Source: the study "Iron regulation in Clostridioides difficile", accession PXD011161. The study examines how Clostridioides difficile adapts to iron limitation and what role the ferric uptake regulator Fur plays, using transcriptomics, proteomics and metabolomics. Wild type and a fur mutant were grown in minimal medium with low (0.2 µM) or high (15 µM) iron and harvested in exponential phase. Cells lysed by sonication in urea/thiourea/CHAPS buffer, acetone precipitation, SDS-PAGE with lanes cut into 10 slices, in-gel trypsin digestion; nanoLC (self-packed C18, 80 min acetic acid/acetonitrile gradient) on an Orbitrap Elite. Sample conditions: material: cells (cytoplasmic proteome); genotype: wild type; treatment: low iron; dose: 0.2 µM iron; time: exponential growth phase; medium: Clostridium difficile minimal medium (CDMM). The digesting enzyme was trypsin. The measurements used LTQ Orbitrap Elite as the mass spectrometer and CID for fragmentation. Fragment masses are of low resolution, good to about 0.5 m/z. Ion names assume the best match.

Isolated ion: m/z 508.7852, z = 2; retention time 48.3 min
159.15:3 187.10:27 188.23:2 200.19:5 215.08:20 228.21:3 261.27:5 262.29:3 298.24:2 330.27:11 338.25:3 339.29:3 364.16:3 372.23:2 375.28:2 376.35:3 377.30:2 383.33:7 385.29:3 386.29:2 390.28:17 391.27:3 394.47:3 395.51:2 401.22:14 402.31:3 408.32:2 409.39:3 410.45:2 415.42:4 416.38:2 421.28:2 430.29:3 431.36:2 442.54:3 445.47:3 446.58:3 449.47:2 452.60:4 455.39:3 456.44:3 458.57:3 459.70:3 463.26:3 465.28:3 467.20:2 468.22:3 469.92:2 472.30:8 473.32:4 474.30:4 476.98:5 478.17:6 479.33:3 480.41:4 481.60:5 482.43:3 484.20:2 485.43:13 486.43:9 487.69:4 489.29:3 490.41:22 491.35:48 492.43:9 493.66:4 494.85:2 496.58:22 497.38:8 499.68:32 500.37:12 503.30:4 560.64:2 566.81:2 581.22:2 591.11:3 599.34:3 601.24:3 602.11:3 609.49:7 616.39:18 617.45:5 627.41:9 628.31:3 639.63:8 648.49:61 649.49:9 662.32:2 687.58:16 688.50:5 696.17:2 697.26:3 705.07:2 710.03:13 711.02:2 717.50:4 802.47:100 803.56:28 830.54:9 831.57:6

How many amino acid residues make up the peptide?
10 residues.

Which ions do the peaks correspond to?
187.10 is a2 or y2-NH3, 215.08 is b2, 261.27 is y3, 330.27 is b3, 372.23 is y4-H2O, 390.28 is y4, 391.27 is y4 iso1, 401.22 is b4, 402.31 is b4 iso1, 499.68 is parent-H2O++, 503.30 is y5, 609.49 is b6-H2O, 616.39 is y6, 617.45 is y6 iso1, 627.41 is b6, 628.31 is b6 iso1, 687.58 is y7, 688.50 is y7 iso1, 802.47 is y8, 803.56 is y8 iso1

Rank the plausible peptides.
TLDAILEGGK [confident, 99%]

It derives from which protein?
Membrane protein (KRM00_003069, A0A2S1QI08), residues 224 to 233; the same sequence is also encoded elsewhere (other genes: 2).

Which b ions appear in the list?
b2, b3, b4 and b6.